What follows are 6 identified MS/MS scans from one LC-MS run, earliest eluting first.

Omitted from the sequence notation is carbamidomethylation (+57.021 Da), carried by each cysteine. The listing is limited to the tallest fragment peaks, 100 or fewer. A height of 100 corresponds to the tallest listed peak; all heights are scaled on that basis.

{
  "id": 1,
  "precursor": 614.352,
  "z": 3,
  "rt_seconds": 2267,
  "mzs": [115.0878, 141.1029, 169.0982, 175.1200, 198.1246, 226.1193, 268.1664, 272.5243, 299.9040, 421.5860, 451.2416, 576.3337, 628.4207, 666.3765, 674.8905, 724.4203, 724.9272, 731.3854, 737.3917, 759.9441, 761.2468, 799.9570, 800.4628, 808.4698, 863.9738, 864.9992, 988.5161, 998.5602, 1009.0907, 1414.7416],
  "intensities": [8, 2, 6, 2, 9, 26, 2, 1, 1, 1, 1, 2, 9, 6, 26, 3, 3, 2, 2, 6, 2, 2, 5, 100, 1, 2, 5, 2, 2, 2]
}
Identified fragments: y1 (175.1200), y5 (628.4207), y9 (998.5602), y12 2+ (674.8905), y13 2+ (724.4203), y14 2+ (759.9441), y15 2+ (808.4698), b2 (226.1193), y12-NH3 2+ (666.3765), y15-NH3 2+ (799.9570), a2 (198.1246), PA-CO internal (141.1029), PA internal (169.0982), PAV internal (268.1664), y13 2+ iso1 (724.9272)
Candidate peptides:
#1 PQPAVPPRPSADLILNR	90%
Calculated mass: 1840.0319 Da
Explained intensity: 84%
Observed mass: 1840.034 Da

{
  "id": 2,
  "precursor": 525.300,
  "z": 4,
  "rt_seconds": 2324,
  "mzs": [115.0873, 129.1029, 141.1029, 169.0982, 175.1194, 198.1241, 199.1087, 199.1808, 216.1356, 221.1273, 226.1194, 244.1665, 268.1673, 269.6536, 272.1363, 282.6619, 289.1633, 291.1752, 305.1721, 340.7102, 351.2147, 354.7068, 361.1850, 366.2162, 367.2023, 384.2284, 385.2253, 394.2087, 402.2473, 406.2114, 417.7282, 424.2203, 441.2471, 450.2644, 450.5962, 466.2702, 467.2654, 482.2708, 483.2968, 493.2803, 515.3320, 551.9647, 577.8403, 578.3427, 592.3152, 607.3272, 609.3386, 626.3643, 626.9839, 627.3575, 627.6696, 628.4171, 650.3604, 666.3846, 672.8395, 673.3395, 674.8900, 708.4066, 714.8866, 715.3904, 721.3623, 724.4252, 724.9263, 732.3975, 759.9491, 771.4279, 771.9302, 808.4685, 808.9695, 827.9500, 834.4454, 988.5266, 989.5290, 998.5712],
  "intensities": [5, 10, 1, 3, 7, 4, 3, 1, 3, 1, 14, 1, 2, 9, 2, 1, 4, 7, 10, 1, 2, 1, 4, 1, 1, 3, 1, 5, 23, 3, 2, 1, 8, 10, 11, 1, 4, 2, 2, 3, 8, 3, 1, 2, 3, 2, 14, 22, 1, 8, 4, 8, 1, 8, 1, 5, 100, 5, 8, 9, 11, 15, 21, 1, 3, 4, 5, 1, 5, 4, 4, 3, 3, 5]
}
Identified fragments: y1 (175.1194), y2 (289.1633), y3 (402.2473), y4 (515.3320), y5 (628.4171), y9 (998.5712), y10 2+ (577.8403), y11 2+ (626.3643), y12 2+ (674.8900), y12 3+ (450.2644), y13 2+ (724.4252), y14 2+ (759.9491), y15 2+ (808.4685), y2-NH3 (272.1363), y3-NH3 (385.2253), y12-NH3 2+ (666.3846), b3-H2O 2+ (169.0982), b7-NH3 2+ (367.2023), PQ-CO internal (198.1241), PQ internal (226.1194), PAV internal (268.1673), PPR internal (351.2147), PQPA internal (394.2087), PQPAV internal (493.2803), y12 3+ iso1 (450.5962), y13 2+ iso1 (724.9263)
Candidate peptides:
#1 [Acetyl]-SKPQPAVPPRPSADLILNR	99%
Calculated mass: 2097.1695 Da
Explained intensity: 60%
Observed mass: 2097.171 Da

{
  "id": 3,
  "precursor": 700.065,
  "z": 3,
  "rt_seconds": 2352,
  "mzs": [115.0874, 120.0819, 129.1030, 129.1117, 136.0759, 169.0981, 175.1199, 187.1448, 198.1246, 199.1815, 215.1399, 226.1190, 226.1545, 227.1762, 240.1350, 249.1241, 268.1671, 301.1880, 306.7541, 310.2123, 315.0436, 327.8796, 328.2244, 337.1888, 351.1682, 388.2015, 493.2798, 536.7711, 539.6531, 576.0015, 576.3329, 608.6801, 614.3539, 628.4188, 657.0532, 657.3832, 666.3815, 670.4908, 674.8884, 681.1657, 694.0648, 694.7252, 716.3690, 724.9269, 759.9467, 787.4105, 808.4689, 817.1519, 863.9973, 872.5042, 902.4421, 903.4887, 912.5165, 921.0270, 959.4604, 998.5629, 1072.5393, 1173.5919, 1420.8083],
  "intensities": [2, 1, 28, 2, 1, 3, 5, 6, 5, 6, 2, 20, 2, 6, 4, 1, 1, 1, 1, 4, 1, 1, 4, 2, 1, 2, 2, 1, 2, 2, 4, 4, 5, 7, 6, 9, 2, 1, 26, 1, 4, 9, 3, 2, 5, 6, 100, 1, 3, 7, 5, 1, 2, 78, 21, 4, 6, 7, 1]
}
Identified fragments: y1 (175.1199), y5 (628.4188), y9 (998.5629), y12 2+ (674.8884), y14 2+ (759.9467), y15 2+ (808.4689), y16 2+ (872.5042), y17 2+ (921.0270), y17 3+ (614.3539), y18 3+ (657.0532), y12-NH3 2+ (666.3815), y16-NH3 2+ (863.9973), y17-NH3 2+ (912.5165), b2-H2O (240.1350), b3-H2O (337.1888), b3-H2O 2+ (169.0981), parent-H2O 3+ (694.0648), PQ-CO internal (198.1246), LI-CO internal (199.1815), PQ internal (226.1190), KP internal (226.1545), LI internal (227.1762), PAV internal (268.1671), PQPAV internal (493.2798), y18 3+ iso1 (657.3832)
Candidate peptides:
#1 [Acetyl]-SKPQPAVPPRPSADLILNR	90%
Calculated mass: 2097.1695 Da
Explained intensity: 69%
Observed mass: 2097.173 Da

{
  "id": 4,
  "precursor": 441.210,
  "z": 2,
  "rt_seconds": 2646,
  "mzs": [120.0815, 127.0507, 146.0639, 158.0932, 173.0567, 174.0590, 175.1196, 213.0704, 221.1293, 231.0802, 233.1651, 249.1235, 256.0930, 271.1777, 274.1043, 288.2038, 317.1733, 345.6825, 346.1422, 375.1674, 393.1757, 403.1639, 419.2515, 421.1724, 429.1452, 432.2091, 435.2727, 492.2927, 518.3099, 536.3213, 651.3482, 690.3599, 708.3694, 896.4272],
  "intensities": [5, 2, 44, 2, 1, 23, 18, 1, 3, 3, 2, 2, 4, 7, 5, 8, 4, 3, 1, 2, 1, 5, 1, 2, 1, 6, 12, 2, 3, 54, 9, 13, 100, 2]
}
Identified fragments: y1 (175.1196), y2 (288.2038), y3 (435.2727), y4 (536.3213), y5 (651.3482), y6 (708.3694), b1 (174.0590), b2 (231.0802), y1-NH3 (158.0932), y2-NH3 (271.1777), y4-H2O (518.3099), y5-H2O 2+ (317.1733), y6-H2O (690.3599), y6-H2O 2+ (345.6825), b2-H2O (213.0704), b4-H2O (429.1452), a1 (146.0639), parent-H2O 2+ (432.2091), GD internal (173.0567), TF-CO internal (221.1293), TF internal (249.1235), GDT-H2O internal (256.0930), GDT internal (274.1043), GDTF internal (421.1724), imm F (120.0815)
Candidate peptides:
#1 [Acetyl]-MGDTFIR	90%
Calculated mass: 880.4113 Da
Explained intensity: 94%
Observed mass: 880.405 Da

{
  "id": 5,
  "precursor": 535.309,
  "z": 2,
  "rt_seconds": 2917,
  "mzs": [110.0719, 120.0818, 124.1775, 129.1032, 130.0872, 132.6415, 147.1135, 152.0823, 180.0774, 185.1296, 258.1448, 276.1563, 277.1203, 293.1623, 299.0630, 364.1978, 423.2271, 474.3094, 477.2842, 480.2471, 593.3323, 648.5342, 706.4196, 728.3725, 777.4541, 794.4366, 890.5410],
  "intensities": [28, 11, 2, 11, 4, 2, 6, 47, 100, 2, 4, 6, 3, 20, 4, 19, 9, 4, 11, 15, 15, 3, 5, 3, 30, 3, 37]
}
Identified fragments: y1 (147.1135), y2 (276.1563), y3 (423.2271), y4 (480.2471), y5 (593.3323), y6 (706.4196), y7 (777.4541), y8 (890.5410), b1 (180.0774), b2 (293.1623), b3 (364.1978), b4 (477.2842), y1-H2O (129.1032), y1-NH3 (130.0872), y2-H2O (258.1448), a1 (152.0823), IA internal (185.1296), FE internal (277.1203), imm H (110.0719), imm F (120.0818)
Candidate peptides:
#1 [Acetyl]-HIALLGFEK	99%
Calculated mass: 1068.5968 Da
Explained intensity: 95%
Observed mass: 1068.603 Da

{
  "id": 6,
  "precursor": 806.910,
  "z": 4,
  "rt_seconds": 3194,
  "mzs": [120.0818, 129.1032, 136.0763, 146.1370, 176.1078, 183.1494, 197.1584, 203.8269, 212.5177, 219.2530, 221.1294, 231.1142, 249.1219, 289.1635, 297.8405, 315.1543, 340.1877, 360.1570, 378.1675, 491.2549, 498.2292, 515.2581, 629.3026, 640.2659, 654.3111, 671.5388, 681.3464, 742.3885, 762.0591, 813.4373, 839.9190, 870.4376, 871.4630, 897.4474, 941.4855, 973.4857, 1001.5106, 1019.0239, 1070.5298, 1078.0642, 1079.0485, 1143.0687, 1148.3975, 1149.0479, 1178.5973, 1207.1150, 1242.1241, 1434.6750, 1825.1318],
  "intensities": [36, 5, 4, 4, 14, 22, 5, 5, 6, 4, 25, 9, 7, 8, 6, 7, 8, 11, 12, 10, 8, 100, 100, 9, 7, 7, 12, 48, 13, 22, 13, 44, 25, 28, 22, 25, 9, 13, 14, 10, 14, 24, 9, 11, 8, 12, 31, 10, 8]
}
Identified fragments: y2 (289.1635), y4 (515.2581), y5 (629.3026), y5 2+ (315.1543), y6 (742.3885), y7 (813.4373), y8 (870.4376), y9 (941.4855), y10 (1070.5298), b2 (249.1219), b3 (378.1675), b4 (491.2549), b5 (654.3111), b16 3+ (681.3464), b17 2+ (1078.0642), b18 3+ (762.0591), b21 2+ (1242.1241), y4-NH3 (498.2292), b2-H2O (231.1142), b3-H2O (360.1570), a2 (221.1294), PIE internal (340.1877), imm F (120.0818), imm Y (136.0763)
Candidate peptides:
#1 FTEIYEFHKTLKEMFPIEAGAINPENR	99%
Calculated mass: 3223.6012 Da
Explained intensity: 66%
Observed mass: 3223.611 Da

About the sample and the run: The sample analysed here came from Homo sapiens. Proteolysis: trypsin. How were the ions fragmented? By HCD.